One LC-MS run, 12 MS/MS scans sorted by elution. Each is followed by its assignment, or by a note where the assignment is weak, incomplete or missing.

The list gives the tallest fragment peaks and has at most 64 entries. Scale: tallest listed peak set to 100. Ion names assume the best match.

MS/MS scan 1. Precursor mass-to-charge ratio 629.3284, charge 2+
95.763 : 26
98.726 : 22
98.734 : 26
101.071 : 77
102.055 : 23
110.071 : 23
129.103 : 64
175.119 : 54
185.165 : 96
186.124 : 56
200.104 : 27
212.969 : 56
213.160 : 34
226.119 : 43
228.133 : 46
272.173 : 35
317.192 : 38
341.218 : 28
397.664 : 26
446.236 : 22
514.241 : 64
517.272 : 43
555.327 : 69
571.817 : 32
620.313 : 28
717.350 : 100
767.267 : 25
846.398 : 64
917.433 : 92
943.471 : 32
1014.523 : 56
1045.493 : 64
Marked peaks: y1 175.119, y3 317.192, y4 446.236, y5 517.272, y7 717.350, y8 846.398, y9 917.433, y10 1045.493, b2 213.160, b3 341.218, y10-18^2 514.241, a2 185.165, int QA 200.104, int VQ 228.133, immonium Q 101.071, immonium E 102.055
Possible identities:
1) IVQAEGE[+14.0157]AEAAR	0.85
Mods: methylation on E7
Chemical formula: C52H88N16O20
Mass error: +4.9 ppm
Backbone bonds with an ion: 8 of 11
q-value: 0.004

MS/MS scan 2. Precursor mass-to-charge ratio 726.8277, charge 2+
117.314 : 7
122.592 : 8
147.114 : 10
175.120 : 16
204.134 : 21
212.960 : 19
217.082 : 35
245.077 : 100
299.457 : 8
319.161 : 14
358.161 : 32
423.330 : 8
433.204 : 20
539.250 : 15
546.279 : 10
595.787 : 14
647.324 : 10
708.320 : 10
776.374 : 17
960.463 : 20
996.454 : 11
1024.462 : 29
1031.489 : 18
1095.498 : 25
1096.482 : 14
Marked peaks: y1 147.114, y2 204.134, y3 319.161, y4 433.204, y7 776.374, y9 1024.462, y10 1095.498, b2 245.077, b3 358.161, y9-64 960.463, y10-18^2 539.250, y11-18^2 595.787, a2 217.082
Possible identities:
1) DEIATM[+15.9949]ETINN[+0.9840]GK	0.98
Mods: oxidation on M6 and deamidation on N11
Chemical formula: C58H97N15O26S
Mass error: -2.9 ppm
Backbone bonds with an ion: 8 of 12
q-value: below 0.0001

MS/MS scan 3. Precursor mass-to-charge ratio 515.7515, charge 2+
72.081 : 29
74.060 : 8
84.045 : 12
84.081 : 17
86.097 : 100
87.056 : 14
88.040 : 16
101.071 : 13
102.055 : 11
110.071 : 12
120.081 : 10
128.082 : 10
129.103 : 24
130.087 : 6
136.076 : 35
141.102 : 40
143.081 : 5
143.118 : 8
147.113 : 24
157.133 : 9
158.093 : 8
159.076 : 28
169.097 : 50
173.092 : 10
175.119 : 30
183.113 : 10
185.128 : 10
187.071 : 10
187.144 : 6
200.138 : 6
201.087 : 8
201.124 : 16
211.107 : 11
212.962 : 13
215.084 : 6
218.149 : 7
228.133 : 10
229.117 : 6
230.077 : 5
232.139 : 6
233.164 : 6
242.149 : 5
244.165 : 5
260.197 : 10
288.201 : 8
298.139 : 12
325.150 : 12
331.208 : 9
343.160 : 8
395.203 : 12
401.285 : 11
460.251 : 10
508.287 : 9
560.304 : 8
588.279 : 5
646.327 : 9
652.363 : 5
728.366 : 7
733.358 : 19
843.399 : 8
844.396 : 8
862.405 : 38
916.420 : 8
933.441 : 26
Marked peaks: y1 175.119, y3 331.208, y4 460.251, y5 646.327, y6 733.358, y7 862.405, y8 933.441, b2 169.097, b3 298.139, y1-17 158.093, y7-18 844.396, y8-17 916.420, a2 141.102, immonium V 72.081, immonium E-18 84.045, immonium E 102.055
Possible identities:
1) PAESWEGVR	0.99
Mods: none
Chemical formula: C45H67N13O15
Mass error: +0.5 ppm
Backbone bonds with an ion: 7 of 8
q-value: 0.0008

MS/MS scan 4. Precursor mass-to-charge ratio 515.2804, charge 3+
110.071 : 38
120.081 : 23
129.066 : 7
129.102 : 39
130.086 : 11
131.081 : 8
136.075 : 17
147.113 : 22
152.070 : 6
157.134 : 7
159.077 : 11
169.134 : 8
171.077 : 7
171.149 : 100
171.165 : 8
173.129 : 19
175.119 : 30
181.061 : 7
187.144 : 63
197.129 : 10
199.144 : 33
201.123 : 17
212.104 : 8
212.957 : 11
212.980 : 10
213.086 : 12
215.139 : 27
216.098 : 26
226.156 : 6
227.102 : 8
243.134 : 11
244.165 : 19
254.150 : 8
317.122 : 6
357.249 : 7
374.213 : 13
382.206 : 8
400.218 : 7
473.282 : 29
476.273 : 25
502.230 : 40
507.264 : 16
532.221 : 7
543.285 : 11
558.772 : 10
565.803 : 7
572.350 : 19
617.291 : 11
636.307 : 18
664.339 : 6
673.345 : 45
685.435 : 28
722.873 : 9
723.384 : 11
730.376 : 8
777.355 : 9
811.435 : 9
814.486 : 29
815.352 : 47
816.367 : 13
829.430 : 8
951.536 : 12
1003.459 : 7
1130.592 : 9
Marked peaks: none
Possible identities: none found

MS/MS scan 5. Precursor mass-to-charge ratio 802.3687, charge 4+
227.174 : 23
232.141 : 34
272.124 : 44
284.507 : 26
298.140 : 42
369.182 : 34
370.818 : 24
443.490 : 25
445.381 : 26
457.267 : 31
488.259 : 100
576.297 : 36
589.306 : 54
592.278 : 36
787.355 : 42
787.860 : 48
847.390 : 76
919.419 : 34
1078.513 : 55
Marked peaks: y2 232.141, y6 488.259, y7 589.306, y9 847.390, y17^2 787.355, b2 227.174, b4 457.267, int AEA 272.124, int AEP 298.140, y17^2 iso1 787.860
Possible identities:
1) LLETPYGGEAEAEAAEPAEASEAAEETGGAAGR picked at isotope +2	0.60

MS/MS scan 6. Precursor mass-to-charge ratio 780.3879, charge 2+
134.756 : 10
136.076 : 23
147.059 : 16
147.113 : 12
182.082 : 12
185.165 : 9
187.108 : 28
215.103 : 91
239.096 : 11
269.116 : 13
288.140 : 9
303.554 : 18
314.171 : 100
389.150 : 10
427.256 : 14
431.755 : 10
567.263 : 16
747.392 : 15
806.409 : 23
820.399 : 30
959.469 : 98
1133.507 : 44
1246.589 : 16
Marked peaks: y1 147.113, y7 747.392, y9 959.469, y10 1133.507, y10^2 567.263, y11 1246.589, b2 215.103, b3 314.171, b4 427.256, a2 187.108, int IC[+71.0371] 288.140
Possible identities:
1) DVVIC[+71.0371]PDASLE[+14.0157]DAK	0.35

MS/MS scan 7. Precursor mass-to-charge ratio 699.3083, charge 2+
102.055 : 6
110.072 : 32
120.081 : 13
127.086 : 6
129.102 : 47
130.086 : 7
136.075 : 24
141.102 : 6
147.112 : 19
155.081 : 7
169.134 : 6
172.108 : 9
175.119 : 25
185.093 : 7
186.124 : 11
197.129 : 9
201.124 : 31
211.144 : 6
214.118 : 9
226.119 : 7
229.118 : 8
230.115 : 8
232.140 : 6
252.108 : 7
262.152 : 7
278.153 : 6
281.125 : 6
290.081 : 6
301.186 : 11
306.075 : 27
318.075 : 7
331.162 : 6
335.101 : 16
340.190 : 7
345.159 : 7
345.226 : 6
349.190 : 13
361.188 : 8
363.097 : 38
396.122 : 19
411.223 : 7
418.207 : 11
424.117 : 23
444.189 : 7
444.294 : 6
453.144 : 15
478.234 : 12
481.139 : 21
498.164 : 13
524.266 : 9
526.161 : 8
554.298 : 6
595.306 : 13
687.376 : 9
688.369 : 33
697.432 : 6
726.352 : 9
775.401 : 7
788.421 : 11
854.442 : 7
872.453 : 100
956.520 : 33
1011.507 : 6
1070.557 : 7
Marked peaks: y1 147.112, y2 278.153, y3 349.190, y4 478.234, y6 688.369, y7 775.401, y8 872.453, b3 306.075, b4 363.097, b5 526.161, y1-18 129.102, y1-17 130.086, y8-18 854.442, a4 335.101, a5 498.164, int PLEA 411.223, int PSPLEA 595.306, immonium E 102.055, immonium Y 136.075
Possible identities:
1) C[+47.9847]GPGYPSPLEAMK	0.85
Mods: trioxidation on C1
Chemical formula: C59H92N14O21S2
Mass error: +1.3 ppm
Backbone bonds with an ion: 9 of 12
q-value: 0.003

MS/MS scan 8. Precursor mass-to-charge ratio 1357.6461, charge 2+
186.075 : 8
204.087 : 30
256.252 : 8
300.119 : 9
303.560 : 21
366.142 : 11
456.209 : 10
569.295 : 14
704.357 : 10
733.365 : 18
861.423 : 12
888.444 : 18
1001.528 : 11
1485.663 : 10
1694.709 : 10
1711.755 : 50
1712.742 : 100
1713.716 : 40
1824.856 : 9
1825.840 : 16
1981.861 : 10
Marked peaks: y7 733.365, y8 861.423, y13 1485.663, y15 1711.755, y16 1824.856, b3 300.119, b5 456.209, b6 569.295, b9 888.444, b10 1001.528, y15-17 1694.709
Possible identities:
1) SPDVGLYGVIPEC[+71.0371]GETYQSDLAEAK picked at isotope +2	0.90
Mods: propionamide on C13
Chemical formula: C118H182N28O43S
Backbone bonds with an ion: 8 of 24
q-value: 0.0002

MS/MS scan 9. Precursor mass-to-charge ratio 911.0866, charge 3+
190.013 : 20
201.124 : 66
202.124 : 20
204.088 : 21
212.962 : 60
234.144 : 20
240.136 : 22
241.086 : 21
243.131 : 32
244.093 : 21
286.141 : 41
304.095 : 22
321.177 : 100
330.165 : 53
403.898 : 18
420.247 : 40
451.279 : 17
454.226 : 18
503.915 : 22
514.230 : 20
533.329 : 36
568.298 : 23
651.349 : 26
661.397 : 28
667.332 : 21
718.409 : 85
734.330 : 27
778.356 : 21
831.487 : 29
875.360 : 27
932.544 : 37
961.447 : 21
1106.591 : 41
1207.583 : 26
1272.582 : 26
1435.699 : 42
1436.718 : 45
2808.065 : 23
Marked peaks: y2 234.144, y3 321.177, y4 420.247, y5 533.329, y6 661.397, y7 718.409, y8 831.487, y9 932.544, y10 1106.591, b2 201.124, b3 330.165, b8 875.360, int EC[+71.0371] 304.095
Possible identities:
1) TVELSDDDFLGEC[+71.0371]EC[+71.0371]TLGQIVSSK picked at isotope +1	0.99
Mods: propionamide on C13 and propionamide on C15
Chemical formula: C114H184N28O45S2
Backbone bonds with an ion: 12 of 23
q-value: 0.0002

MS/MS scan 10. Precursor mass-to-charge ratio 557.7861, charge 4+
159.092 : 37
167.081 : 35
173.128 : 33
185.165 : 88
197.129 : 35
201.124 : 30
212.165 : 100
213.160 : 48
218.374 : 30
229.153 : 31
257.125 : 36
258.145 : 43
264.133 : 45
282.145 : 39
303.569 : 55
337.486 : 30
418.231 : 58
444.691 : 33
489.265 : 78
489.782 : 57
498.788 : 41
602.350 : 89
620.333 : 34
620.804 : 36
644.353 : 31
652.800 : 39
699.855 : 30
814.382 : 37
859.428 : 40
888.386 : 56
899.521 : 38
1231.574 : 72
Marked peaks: y4 418.231, y5 489.265, y6 602.350, y9 899.521, y10^2 498.788, b7 888.386, b7^2 444.691, b10 1231.574, y2-18 258.145, y10-18^2 489.782, int SI-28 173.128, int SI 201.124, int PPS-18 264.133, int PPS 282.145, immonium W 159.092
Possible identities:
1) VWSRDEDITEPPSILAAAEK picked at isotope +1	0.90
Mods: none
Chemical formula: C98H155N25O34
Backbone bonds with an ion: 6 of 19
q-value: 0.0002

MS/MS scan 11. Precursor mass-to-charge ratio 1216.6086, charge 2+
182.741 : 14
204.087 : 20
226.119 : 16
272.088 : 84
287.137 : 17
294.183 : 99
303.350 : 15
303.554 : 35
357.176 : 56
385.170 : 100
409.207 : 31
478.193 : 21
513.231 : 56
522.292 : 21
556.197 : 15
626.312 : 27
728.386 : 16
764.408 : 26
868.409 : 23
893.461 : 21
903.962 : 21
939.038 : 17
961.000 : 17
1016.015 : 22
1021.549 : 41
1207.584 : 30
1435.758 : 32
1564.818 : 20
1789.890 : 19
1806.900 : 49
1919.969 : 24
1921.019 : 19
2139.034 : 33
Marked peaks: y2 294.183, y3 409.207, y4 522.292, y6 764.408, y7 893.461, y8 1021.549, y12 1435.758, y13 1564.818, y15 1806.900, y15^2 903.962, y16 1919.969, b2 272.088, b3 385.170, b4 513.231, b5 626.312, b7 868.409, b18 2139.034, y15-17 1789.890, y17-17^2 1016.015, a3 357.176
Possible identities:
1) [+27.9949]-ENLQLNQETEAIKEELLDFK	0.90
Mods: formylation on the N-terminus
Chemical formula: C106H170N26O39
Mass error: -3.8 ppm
Backbone bonds with an ion: 12 of 19
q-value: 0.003

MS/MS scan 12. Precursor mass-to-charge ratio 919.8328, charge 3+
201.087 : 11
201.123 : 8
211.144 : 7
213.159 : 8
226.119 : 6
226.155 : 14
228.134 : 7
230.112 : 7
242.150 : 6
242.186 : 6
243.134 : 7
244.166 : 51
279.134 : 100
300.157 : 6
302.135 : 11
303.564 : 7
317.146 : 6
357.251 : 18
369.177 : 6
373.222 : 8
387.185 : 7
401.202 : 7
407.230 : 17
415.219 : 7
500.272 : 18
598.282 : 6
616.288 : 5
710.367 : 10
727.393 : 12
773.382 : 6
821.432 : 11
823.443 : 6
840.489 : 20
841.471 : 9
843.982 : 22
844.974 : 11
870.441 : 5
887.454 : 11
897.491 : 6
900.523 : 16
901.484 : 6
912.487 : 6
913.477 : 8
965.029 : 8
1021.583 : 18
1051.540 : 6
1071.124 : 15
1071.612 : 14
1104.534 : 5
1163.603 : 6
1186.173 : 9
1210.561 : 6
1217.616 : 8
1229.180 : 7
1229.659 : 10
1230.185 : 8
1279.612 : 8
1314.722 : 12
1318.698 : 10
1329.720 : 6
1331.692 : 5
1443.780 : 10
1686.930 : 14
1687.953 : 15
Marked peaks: y2 244.166, y3 357.251, y12 1314.722, y15 1686.930, y15^2 843.982, y16^2 900.523, y17^2 965.029, y18^2 1021.583, y19^2 1071.124, y22^2 1229.180, b3 300.157, b4 387.185, b6 616.288, y2-18 226.155, b4-18 369.177, b6-18 598.282, b17-17^2 913.477, int STQ 317.146, int PFK 373.222
Possible identities:
1) VAESTQVLELPFKGDDITMVLILPK picked at isotope +1	0.45
2) VAESTQ[+0.9840]VLELPFKGDDITMVLILPK	0.20
Deamidation and a 13C precursor both add about 1 Da.

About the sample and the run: This one is from Bos taurus. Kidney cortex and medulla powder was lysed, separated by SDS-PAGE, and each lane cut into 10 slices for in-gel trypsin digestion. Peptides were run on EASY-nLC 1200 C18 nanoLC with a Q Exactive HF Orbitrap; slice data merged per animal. Conditions of this sample: strain: German Holstein; material: kidney cortex and medulla; medium: total mixed ration, 15% crude protein. Enzymatic digestion was performed using trypsin. Instrument | Q Exactive HF.